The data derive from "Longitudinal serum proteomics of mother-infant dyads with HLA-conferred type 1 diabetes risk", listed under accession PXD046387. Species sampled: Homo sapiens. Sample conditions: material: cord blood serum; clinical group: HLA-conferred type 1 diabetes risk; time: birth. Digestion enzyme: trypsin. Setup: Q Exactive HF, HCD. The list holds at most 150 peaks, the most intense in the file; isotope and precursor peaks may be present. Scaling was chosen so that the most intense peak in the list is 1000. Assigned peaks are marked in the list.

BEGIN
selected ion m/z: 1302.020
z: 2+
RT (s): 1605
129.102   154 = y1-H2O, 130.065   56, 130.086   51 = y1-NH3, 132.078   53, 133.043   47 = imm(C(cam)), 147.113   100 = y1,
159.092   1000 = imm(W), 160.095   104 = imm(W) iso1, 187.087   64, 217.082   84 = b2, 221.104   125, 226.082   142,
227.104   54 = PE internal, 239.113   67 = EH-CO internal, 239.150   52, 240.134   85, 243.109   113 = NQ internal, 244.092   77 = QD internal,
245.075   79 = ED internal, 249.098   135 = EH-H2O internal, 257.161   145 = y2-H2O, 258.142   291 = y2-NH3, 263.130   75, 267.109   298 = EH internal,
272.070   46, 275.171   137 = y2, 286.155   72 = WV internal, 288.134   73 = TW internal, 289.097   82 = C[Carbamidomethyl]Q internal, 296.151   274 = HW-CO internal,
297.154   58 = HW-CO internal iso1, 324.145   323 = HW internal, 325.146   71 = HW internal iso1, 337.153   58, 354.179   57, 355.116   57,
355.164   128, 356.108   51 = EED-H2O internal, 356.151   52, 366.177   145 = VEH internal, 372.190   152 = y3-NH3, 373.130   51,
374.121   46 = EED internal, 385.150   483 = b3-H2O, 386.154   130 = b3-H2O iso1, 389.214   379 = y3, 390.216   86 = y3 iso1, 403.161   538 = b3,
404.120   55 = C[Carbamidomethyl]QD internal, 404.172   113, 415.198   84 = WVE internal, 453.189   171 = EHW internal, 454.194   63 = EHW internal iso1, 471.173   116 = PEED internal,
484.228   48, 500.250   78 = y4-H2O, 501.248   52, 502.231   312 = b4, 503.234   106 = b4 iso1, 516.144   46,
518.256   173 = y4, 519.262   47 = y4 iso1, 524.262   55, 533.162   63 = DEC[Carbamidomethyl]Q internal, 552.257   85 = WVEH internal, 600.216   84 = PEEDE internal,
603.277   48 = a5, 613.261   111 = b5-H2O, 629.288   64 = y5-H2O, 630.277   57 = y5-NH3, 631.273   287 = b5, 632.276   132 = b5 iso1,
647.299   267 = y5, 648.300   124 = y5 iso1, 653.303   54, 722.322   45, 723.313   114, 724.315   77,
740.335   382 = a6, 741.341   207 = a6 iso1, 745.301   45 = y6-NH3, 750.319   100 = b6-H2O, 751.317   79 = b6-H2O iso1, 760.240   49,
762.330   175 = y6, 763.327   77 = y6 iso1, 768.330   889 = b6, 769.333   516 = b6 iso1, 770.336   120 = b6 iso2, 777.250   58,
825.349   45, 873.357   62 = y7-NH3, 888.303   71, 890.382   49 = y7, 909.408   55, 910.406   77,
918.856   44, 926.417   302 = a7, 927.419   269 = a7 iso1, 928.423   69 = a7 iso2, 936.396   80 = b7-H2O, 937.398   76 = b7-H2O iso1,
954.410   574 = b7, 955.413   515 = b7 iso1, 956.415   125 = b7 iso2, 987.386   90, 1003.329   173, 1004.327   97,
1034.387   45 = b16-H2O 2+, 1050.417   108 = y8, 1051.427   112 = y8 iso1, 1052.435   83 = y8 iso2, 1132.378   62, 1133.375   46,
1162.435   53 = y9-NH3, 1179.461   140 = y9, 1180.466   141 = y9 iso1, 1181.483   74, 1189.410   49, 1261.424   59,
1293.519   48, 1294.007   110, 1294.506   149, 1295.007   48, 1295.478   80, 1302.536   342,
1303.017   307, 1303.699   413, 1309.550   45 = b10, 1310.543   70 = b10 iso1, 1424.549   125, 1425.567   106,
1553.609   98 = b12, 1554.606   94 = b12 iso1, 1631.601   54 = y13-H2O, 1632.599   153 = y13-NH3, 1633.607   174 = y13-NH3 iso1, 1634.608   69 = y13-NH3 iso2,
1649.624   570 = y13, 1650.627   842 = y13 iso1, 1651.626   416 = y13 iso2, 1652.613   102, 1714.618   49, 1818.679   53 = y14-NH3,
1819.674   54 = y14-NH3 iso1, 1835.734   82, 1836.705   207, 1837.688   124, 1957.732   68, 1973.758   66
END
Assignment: DTWVEHWPEEDEC[Carbamidomethyl]QDEENQK
Match confidence: almost certain
Next best: none in contention
Modifications: carbamidomethylation on C13; Molecular formula: C109H151N29O44S; Theoretical neutral mass: 2602.0190 Da; Bond coverage: 16 of 19; Protein match: Complement C3 (C3, P01024); Organism: Homo sapiens; Observed mass: 2602.025 Da; Order not fixed by the main ion series: D1-T2, P8-E10